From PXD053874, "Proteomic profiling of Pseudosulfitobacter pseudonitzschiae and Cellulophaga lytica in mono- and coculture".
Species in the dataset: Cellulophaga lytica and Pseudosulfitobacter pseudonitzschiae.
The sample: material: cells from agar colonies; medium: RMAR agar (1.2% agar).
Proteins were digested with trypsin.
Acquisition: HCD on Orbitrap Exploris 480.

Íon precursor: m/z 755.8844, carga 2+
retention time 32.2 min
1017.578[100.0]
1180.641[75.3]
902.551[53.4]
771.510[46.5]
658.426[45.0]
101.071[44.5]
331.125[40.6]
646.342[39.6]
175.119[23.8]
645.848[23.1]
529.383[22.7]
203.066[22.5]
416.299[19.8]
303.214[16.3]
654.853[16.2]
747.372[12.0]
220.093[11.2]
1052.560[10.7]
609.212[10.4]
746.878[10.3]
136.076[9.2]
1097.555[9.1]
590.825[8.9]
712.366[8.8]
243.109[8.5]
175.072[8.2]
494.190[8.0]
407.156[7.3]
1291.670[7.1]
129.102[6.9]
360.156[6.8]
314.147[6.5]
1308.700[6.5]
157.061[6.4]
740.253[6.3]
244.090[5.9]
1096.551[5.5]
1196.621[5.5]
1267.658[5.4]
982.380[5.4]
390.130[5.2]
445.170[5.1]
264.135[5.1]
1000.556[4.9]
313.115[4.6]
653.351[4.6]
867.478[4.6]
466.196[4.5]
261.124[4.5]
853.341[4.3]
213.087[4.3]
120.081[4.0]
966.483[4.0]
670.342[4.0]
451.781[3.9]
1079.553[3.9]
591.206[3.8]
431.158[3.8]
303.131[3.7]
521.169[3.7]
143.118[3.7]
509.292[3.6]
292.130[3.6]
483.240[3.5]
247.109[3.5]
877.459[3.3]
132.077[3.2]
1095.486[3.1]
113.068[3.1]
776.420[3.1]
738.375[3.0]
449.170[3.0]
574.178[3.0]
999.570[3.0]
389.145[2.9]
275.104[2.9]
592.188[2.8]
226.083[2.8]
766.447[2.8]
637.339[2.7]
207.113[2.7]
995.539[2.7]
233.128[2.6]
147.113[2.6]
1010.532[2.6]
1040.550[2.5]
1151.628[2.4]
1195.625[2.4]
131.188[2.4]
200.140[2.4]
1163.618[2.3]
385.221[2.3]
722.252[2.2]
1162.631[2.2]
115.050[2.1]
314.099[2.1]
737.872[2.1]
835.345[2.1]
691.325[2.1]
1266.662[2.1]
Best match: SDQYDMLEIIKR
Confidence in the match: confident, 99%
Modified residues: none | Explained intensity: 77% | Bond coverage: 11 of 11 | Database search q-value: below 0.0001 | From protein: Methylcrotonoyl-CoA carboxylase (Celly_2700, F0RAF4) | Protein positions: 290-301 | Species: Cellulophaga lytica | Precursor neutral mass: 1509.754 Da | Stretches of unproven order: none
Identified fragments: 175.119 is y1, 303.214 is y2, 416.299 is y3, 529.383 is y4, 658.426 is y5, 771.510 is y6, 902.551 is y7, 451.781 is y7^2+, 1017.578 is y8, 509.292 is y8^2+, 1180.641 is y9, 590.825 is y9^2+, 1308.700 is y10, 654.853 is y10^2+, 712.366 is y11^2+, 203.066 is b2, 331.125 is b3, 494.190 is b4, 609.212 is b5, 740.253 is b6, 853.341 is b7, 982.380 is b8, 999.570 is y8-H2O, 1000.556 is y8-NH3, 1162.631 is y9-H2O, 1163.618 is y9-NH3, 1291.670 is y10-NH3, 645.848 is y10-H2O^2+, 646.342 is y10-NH3^2+, 313.115 is b3-H2O, 314.099 is b3-NH3, 591.206 is b5-H2O, 592.188 is b5-NH3, 722.252 is b6-H2O, 175.072 is a2, 303.131 is a3, 466.196 is a4, 746.878 is precursor-H2O^2+, 747.372 is precursor-NH3^2+, 264.135 is internal QY-CO, 292.130 is internal QY, 407.156 is internal DQY, 101.071 is immonium Q, 136.076 is immonium Y